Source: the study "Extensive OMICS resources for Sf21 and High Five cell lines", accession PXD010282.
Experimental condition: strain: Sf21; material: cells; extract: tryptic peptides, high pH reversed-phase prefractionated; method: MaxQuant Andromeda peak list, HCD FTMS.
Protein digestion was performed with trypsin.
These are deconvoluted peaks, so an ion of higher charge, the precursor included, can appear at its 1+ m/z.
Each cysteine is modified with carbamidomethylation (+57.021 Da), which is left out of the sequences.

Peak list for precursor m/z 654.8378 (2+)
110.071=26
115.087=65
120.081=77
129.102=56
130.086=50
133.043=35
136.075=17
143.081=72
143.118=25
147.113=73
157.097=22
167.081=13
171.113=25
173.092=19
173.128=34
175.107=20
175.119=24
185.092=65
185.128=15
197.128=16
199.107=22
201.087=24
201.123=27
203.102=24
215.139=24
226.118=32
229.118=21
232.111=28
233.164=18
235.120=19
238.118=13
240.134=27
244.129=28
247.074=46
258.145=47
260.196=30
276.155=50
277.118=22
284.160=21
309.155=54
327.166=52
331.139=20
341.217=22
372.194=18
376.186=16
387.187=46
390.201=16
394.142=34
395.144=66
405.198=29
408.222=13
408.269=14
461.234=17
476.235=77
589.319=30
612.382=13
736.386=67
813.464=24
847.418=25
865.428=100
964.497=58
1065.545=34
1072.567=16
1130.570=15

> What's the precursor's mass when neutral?
1307.661 Da, which is the difference m/z − 1.00728 multiplied by 2.

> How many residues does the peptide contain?
Its length is 12 residues.

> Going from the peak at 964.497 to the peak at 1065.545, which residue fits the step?
The interval measures 101.048 and matches threonine (T), residue mass 101.048.

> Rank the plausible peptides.
AATTVEFLAEEK
Estimated confidence: firm, 99%

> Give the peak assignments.
865.428 [y7+] | 120.081 [imm(F)] | 476.235 [y4+] | 147.113 [y1+] | 143.081 [b2+] | 736.386 [y6+] | 115.087 [a2+] | 185.092 [internal TT-H2O] | 964.497 [y8+] | 129.102 [y1-H2O+] | 327.166 [b4-H2O+] | 276.155 [y2+] | 130.086 [y1-NH3+] | 258.145 [y2-H2O+] | 387.187 [y3-H2O+] | 173.128 [internal TV-CO] | 1065.545 [y9+] | 226.118 [b3-H2O+] | 589.319 [y5+] | 405.198 [y3+] | 244.129 [b3+] | 201.123 [internal TV] | 847.418 [y7-H2O+] | 201.087 [internal AE] | 203.102 [internal TT] | 277.118 [internal EF] | 229.118 [internal VE] | 175.107 [internal TT-CO] | 173.092 [internal AT] | 372.194 [internal EFL-H2O] | 390.201 [internal EFL] | 376.186 [internal VEF] | 185.128 [internal LA]

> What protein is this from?
RNA helicase (SFRICE_031634, A0A2H1WIX0, Spodoptera frugiperda), residues 825 to 836; the same sequence is also encoded elsewhere (other genes: 1).

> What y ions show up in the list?
y1, y2, y3, y4, y5, y6, y7, y8 and y9.

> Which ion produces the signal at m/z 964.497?
The peak at m/z 964.497 belongs to y8+, i.e. the last 8 residues (VEFLAEEK), charge 1+.

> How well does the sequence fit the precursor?
The m/z should be 654.8377 in theory, so the error is +0.1 ppm.